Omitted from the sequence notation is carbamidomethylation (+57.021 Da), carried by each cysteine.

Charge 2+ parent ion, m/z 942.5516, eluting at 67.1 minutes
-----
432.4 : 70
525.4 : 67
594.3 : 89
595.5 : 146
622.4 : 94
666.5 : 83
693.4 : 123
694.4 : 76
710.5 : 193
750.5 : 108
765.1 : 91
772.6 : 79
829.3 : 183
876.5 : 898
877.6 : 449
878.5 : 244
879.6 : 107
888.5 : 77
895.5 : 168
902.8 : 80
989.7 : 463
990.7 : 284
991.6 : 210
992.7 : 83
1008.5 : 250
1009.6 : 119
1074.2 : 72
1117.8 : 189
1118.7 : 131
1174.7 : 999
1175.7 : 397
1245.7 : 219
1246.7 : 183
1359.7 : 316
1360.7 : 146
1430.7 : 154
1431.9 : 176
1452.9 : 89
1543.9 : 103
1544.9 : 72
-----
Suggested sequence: VQILANAGQLPLAYLTAK - 0.99
PTMs: none | Intensity explained: 84% | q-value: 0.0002 | Protein match: Coatomer subunit alpha (TCDM_02435, V5DMR8) | Position in protein: 729-746
Fragment assignments: y4 at 432.4; b5 at 525.4; y5 at 595.5; b6-NH3 at 622.4; y6 at 666.5; b7-NH3 at 693.4; b7 at 710.5; b8-NH3 at 750.5; y15++ at 772.6; y16++ at 829.3; y8 at 876.5; y8 13C at 877.6; b9 at 895.5; y9 at 989.7; y9 13C at 990.7; b10 at 1008.5; b10 13C at 1009.6; y10 at 1117.8; y10 13C at 1118.7; y11 at 1174.7; y11 13C at 1175.7; y12 at 1245.7; y12 13C at 1246.7; y13 at 1359.7; y13 13C at 1360.7; y14 at 1430.7; b14 at 1452.9; y15 at 1543.9; y15 13C at 1544.9

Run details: Source species: Trypanosoma cruzi Dm28c. Experimental condition: strain: Dm28c; genotype: wild type. Protease used: trypsin. Instrument = LTQ Orbitrap XL ETD. Low-resolution MS/MS; allow 0.5 m/z on fragment masses.